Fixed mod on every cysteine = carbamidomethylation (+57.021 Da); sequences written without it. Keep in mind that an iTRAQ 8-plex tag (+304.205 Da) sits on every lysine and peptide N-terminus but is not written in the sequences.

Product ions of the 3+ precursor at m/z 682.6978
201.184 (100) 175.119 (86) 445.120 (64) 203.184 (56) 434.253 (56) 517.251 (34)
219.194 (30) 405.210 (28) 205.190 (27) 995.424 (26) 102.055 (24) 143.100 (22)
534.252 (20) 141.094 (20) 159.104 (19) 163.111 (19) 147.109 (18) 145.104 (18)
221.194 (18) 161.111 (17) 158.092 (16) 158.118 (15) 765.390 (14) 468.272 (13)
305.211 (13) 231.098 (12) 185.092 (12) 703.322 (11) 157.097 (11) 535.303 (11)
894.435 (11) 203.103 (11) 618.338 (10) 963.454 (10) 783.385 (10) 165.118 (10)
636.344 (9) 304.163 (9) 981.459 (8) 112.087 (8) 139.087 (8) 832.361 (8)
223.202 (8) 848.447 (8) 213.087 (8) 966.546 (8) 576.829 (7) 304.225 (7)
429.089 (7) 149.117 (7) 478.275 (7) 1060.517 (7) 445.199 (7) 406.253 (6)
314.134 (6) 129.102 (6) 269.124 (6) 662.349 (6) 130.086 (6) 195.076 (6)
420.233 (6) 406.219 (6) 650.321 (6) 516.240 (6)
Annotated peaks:
  175.119 y1
  304.163 y2
  405.210 y3
  203.103 y3^2
  534.252 y4
  966.546 y5
  576.829 y7^2
  434.253 b1
  535.303 b2
  636.344 b3
  765.390 b4
  894.435 b5
  981.459 b6
  158.092 y1-NH3
  516.240 y4-H2O
  618.338 b3-H2O
  963.454 b6-H2O
  406.253 a1
  445.199 internal-EESV
  102.055 immonium E
  112.087 immonium R-NH3
  305.211 whole tag
  406.219 y3 M+1
Candidates: {"ETTEESVKETER": 0.99}
Modified residues: only the fixed ones
Elemental formula: C71[13C]14H144N22[15N]2O33
Monoisotopic mass: 2045.0738 Da
Intensity explained: 35%
Bonds covered: 11 of 11

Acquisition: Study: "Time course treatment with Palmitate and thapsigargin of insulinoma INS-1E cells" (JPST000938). Organism of origin: Rattus rattus. Experimental condition: material: INS-1E insulinoma cells; strain: INS-1E. Protease for the digest: trypsin. Instrument: LTQ Orbitrap Velos (fragmentation by HCD).